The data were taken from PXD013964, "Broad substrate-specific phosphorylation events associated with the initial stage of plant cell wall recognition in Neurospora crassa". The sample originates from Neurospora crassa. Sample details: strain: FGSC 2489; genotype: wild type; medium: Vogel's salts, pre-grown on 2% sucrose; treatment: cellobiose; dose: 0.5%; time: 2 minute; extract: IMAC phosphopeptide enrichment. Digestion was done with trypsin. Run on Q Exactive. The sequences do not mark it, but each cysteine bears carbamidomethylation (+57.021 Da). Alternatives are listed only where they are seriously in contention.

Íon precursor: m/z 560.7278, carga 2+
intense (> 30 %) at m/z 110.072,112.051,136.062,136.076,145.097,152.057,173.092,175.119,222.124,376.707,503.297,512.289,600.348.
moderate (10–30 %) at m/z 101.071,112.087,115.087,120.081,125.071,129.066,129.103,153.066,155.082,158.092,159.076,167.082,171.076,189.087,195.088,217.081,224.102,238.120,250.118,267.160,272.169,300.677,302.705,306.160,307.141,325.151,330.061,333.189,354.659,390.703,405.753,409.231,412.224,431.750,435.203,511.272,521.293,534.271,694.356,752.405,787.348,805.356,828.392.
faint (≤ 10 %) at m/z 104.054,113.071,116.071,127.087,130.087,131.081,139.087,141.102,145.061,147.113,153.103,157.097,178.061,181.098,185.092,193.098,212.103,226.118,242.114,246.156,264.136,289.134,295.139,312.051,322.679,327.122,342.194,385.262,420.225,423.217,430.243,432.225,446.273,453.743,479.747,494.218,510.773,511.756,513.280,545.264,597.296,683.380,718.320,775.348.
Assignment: TAS[Phospho]T[Phospho]PGLSAR, probability 80%; T[Phospho]AST[Phospho]PGLSAR, probability 20%
The peaks do not settle the modification site.
Taxon: Neurospora crassa
Annotated peaks, assuming the first: {"y1": 175.119, "y6": 600.348, "a2": 145.097, "y5": 503.297, "b2": 173.092, "y3": 333.189, "y6^2": 300.677, "imm. R-NH3": 112.087, "b2-H2O": 155.082, "y1-NH3": 158.092, "y7-H3PO4^2": 342.194, "y7-H3PO4": 683.380, "b3-H3PO4": 242.114, "y4": 446.273, "y2": 246.156}